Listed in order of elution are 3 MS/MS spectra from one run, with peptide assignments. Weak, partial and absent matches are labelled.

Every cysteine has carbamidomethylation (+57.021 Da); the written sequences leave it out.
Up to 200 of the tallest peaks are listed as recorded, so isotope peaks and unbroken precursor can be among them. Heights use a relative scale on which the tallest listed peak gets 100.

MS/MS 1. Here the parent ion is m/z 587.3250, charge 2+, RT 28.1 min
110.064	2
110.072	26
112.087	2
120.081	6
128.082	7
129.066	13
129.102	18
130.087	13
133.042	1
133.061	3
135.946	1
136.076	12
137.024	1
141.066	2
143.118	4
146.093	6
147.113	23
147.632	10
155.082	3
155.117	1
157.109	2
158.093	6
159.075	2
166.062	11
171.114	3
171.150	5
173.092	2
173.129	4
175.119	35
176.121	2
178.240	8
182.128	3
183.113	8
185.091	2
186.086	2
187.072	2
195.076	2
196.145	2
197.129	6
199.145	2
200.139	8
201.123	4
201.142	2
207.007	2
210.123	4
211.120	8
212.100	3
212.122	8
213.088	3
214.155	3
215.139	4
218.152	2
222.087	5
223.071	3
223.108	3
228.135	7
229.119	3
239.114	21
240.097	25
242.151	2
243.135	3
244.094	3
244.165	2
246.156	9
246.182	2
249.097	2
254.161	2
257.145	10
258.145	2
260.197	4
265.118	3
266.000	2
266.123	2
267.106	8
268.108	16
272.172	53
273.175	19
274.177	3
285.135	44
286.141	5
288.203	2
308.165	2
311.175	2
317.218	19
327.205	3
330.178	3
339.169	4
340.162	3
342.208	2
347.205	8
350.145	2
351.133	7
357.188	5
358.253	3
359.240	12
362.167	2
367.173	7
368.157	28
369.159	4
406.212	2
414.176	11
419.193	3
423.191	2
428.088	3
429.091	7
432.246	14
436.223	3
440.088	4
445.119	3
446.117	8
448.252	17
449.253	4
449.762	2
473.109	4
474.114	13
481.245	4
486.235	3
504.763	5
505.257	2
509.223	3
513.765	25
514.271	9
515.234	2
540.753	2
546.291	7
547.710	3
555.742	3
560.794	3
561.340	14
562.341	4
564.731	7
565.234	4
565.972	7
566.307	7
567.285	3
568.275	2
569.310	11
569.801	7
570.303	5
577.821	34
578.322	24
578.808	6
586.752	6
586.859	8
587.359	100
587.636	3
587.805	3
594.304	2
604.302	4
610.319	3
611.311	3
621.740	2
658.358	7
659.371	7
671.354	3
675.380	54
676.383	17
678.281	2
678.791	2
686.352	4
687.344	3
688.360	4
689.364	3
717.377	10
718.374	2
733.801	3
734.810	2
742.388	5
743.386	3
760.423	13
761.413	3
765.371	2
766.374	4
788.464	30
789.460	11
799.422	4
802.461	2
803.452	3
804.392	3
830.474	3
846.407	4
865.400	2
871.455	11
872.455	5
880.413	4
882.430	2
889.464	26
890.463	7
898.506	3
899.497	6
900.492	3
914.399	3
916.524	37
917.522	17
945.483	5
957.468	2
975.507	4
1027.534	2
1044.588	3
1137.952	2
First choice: QQQINLTTAR isolated at M+1 (0.99)
Residues whose order the peaks leave open: none
Assigned peaks: Imm-R-NH3 = 112.09; y1-H2O = 157.11; y1-NH3 = 158.09; y1 = 175.12; y1 isotope = 176.12; b2-H2O = 239.11; b2-NH3 = 240.10; y2 = 246.16; y3-NH3 = 330.18; y3 = 347.21; a3 = 357.19; b3-H2O = 367.17; b3-NH3 = 368.16; b3-NH3 isotope = 369.16; y4 = 448.25; y4 isotope = 449.25; y8-H2O++ = 449.76; b4-NH3 = 481.25; y5 = 561.34; y5 isotope = 562.34; p-H2O++ = 577.82; p-H2O++ isotope = 578.32; b5-H2O = 594.30; y6-NH3 = 658.36; y6 = 675.38; y6 isotope = 676.38; y7 = 788.46; y7 isotope = 789.46; y8-H2O = 898.51; y8-NH3 = 899.50; y8-NH3 isotope = 900.49; y8 = 916.52; y8 isotope = 917.52; y9 = 1044.59

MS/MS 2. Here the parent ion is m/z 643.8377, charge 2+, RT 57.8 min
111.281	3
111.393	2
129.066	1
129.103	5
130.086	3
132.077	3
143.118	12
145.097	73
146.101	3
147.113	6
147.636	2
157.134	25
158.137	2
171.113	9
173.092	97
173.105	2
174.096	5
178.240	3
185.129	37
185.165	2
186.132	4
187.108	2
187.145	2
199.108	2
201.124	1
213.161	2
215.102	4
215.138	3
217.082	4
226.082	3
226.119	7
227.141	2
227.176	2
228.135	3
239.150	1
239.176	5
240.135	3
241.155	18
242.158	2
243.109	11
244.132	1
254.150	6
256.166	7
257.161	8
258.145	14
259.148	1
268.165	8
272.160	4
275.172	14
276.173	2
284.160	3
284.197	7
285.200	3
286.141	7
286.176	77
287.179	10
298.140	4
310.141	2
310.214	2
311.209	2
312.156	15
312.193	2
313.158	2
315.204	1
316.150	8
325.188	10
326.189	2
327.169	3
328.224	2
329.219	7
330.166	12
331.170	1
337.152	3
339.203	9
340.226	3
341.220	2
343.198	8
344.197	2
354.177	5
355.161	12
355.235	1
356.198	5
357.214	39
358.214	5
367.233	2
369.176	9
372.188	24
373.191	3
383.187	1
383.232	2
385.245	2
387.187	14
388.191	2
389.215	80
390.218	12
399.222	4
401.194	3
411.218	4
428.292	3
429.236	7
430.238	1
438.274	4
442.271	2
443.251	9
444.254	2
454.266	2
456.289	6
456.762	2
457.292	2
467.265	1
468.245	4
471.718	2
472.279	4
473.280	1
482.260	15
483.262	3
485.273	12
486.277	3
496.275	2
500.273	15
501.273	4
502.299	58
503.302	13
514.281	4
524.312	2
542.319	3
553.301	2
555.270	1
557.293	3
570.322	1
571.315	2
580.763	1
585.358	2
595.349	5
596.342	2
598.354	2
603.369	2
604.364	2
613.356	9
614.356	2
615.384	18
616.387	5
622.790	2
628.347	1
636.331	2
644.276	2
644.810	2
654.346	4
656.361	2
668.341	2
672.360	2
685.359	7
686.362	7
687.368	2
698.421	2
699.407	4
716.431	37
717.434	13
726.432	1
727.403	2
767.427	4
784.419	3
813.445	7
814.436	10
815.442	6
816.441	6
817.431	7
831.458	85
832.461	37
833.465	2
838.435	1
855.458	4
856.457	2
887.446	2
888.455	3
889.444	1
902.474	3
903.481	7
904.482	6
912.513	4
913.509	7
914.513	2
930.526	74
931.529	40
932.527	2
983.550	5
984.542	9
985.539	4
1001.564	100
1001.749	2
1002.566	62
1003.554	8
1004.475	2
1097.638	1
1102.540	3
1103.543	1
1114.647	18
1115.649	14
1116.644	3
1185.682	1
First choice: no confident match

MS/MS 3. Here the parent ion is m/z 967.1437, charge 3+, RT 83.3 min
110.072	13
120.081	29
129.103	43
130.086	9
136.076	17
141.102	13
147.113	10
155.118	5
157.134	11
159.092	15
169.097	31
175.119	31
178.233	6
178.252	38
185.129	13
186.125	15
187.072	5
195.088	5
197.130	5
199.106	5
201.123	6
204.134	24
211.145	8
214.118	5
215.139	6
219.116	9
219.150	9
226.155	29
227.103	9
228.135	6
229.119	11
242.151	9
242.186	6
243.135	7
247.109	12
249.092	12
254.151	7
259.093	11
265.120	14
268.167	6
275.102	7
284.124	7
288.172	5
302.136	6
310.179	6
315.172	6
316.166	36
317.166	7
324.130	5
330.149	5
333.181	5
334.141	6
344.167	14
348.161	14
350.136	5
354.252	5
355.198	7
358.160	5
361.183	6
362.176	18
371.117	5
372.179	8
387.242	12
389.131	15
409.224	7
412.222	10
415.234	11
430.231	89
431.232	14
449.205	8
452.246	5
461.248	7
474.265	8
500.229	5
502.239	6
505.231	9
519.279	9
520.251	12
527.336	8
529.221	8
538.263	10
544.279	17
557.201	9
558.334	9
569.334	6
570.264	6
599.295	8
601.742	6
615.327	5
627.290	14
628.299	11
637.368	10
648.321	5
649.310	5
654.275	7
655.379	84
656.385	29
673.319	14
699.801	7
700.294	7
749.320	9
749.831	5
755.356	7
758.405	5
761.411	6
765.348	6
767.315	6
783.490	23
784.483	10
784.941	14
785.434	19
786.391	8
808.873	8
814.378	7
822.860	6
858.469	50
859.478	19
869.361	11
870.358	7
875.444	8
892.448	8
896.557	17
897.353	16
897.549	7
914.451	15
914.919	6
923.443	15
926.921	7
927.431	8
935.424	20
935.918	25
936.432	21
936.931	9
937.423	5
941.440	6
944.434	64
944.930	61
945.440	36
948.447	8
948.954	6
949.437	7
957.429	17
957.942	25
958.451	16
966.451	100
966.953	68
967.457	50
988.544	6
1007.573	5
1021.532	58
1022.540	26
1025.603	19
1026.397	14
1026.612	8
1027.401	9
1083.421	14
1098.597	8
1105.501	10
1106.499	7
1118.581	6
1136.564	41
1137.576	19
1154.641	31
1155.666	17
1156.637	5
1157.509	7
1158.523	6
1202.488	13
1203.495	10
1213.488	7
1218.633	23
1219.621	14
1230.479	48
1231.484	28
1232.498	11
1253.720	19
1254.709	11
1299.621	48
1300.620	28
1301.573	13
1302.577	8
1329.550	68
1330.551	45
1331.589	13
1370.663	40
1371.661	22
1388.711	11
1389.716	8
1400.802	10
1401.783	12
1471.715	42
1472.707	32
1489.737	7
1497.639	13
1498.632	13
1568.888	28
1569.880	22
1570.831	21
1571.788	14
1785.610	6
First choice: GDDTWQGHEGFVPAFVEELKPKPEGK isolated at M+2 (0.99)
Residues whose order the peaks leave open: G1-T4, W5-H8, P13-A14, L19-K20
Assigned peaks: Imm-H = 110.07; Imm-F = 120.08; y1-H2O = 129.10; y1-NH3 = 130.09; y1 = 147.11; Imm-W = 159.09; y2-H2O = 186.13; y2 = 204.13; VPA internal = 268.17; PEG internal = 284.12; y3-H2O = 315.17; PAF internal = 316.17; PAF internal isotope = 317.17; GHE internal = 324.13; y3 = 333.18; EGF internal = 334.14; KPK internal = 354.25; KPE internal = 355.20; VEE internal = 358.16; b4-H2O = 371.12; EEL internal = 372.18; b4 = 389.13; y4-H2O = 412.22; FVPA internal = 415.23; y4 = 430.23; y4 isotope = 431.23; FVEE internal = 505.23; PAFVE internal = 544.28; b5-H2O = 557.20; y5 = 558.33; y6-H2O = 637.37; y6 = 655.38; y6 isotope = 656.39; PAFVEE internal = 673.32; b14++ = 749.32; y14++ = 784.94; b15++ = 822.86; a8 = 869.36; a8 isotope = 870.36; y8 = 896.56; b8 = 897.35; y9 = 1025.60; b9 = 1026.40; y9 isotope = 1026.61; b9 isotope = 1027.40; b10 = 1083.42; y10 = 1154.64; a11 = 1202.49; a11 isotope = 1203.50; b11 = 1230.48; b11 isotope = 1231.48; b11 2nd isotope = 1232.50; y11 = 1253.72; b12 = 1329.55; b12 isotope = 1330.55; y12 = 1400.80; b14 = 1497.64; b14 isotope = 1498.63; y14 = 1568.89; y14 isotope = 1569.88

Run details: Sample: Moorella thermoacetica ATCC 39073. Proteins extracted with 1% SDS and 8 M urea, sonicated, trypsin digested, C18 spin column cleanup; EASY-nano-LC 1200 coupled to Orbitrap Fusion Lumos, DDA, label-free. Sample details: strain: ATCC 39073. The peptides come from proteins digested with trypsin. Data were collected with HCD fragmentation on Orbitrap Fusion Lumos.